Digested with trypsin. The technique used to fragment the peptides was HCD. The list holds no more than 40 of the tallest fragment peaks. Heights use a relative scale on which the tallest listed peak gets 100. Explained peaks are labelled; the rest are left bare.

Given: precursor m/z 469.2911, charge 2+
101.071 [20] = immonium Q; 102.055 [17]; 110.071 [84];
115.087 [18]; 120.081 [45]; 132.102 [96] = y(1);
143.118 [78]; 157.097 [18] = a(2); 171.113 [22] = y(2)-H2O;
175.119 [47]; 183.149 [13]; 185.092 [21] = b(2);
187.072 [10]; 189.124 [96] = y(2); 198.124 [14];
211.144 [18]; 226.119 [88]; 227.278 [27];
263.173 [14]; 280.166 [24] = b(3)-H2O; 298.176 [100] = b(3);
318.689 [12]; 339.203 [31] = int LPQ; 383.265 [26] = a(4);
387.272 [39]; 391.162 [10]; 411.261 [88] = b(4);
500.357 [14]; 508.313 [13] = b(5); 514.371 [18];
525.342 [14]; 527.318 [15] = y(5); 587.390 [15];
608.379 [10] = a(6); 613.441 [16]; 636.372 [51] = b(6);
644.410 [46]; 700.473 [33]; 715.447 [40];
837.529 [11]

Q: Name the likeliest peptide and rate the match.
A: SPLLPQLGL 0.99

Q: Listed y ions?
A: y1, y2 and y5.